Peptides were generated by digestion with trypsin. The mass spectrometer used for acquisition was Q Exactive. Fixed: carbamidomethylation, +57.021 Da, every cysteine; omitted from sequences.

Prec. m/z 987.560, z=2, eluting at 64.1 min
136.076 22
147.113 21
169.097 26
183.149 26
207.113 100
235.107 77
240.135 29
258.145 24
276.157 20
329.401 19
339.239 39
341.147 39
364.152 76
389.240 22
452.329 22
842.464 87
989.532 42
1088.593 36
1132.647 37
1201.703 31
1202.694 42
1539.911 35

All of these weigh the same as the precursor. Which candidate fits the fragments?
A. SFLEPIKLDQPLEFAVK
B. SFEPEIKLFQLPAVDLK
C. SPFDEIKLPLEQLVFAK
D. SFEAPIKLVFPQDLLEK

Answer: D
Matched fragment ions of the b and y series: 2 for A, 3 for B, 1 for C and 11 for D.

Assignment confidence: confident, 99%
What each peak is:
y(1)	147.11
int AP	169.10
a(2)	207.11
b(2)	235.11
y(2)-H2O	258.15
y(2)	276.16
int PIK	339.24
int PQD	341.15
b(3)	364.15
y(3)	389.24
y(7)	842.46
y(8)	989.53
y(9)	1088.59
b(10)	1132.65
y(10)	1201.70
y(13)	1539.91